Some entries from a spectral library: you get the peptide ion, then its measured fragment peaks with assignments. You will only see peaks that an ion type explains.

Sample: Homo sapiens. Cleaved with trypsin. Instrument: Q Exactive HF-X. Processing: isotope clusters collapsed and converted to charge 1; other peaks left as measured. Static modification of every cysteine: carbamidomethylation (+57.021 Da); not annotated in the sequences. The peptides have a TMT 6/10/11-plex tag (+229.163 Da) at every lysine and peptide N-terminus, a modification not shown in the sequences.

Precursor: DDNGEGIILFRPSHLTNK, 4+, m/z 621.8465
102.055 15 imm E
110.071 100 imm H
120.081 23 imm F
230.170 76 whole tag
376.276 27 y1
460.224 15 b2
490.319 21 y2
574.267 8 b3
591.365 27 y3
631.289 20 b4
704.451 7 y4
760.333 11 b5
817.353 47 b6
823.495 6 y5-H2O
930.435 11 b7
1025.594 7 y7
1328.763 20 y9
1441.848 34 y10
1554.932 36 y11
1615.864 8 a13
1643.858 8 b13
1725.037 7 y13
1752.925 14 a14
1780.917 10 b14
Estimated probability: 0.99